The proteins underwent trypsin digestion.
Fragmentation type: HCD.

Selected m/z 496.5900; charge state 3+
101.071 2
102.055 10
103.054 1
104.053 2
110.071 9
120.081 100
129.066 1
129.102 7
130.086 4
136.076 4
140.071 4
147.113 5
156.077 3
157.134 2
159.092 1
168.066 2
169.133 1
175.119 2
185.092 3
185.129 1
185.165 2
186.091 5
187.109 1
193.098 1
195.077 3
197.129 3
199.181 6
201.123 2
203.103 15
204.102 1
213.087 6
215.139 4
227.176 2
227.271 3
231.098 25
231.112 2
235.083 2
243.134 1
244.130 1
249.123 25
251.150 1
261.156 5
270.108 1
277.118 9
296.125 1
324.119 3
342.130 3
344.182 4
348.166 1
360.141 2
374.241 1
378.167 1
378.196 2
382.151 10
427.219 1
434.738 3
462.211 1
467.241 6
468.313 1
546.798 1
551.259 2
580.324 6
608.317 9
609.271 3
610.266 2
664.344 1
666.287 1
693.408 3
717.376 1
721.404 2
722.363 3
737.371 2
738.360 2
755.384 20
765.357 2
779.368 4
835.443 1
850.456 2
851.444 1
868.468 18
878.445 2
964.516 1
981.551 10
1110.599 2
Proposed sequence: FETEIIFD[-18.0106]HINK
Certainty: fairly high
Runners-up: -
Modified residues: dehydration on D8
Elemental formula: C70H102N16O20
Monoisotopic mass: 1486.7456 Da
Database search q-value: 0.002
Measured neutral mass: 1486.748 Da
Stretches of unproven order: F1-E2, D8-H9
Fragment ions: 120.081 = immonium F | 249.123 = a2 | 231.098 = int ET | 755.384 = y6 | 868.468 = y7 | 203.103 = int ET-CO | 382.151 = int FD[-18.0106]H | 102.055 = immonium E | 981.551 = y8 | 608.317 = y5 | 277.118 = b2 | 110.071 = immonium H | 129.102 = y1-H2O | 199.181 = int II-CO | 213.087 = int ET-H2O | 147.113 = y1 | 261.156 = y2 | 215.139 = int EI-CO | 130.086 = y1-NH3 | 344.182 = int TEI | 434.738 = y7++ | 342.130 = int ETE-H2O | 378.196 = y6++ | 227.176 = int II | 737.371 = y6-H2O | 360.141 = int ETE | 235.083 = int D[-18.0106]H | 850.456 = y7-H2O | 1110.599 = y9 | 738.360 = y6-NH3 | 243.134 = int EI | 251.150 = int HI | 374.241 = y3 | 851.444 = y7-NH3 | 462.211 = int D[-18.0106]HIN | 546.798 = y9-H2O++ | 348.166 = int D[-18.0106]HI | 378.167 = b3 | 244.130 = y2-NH3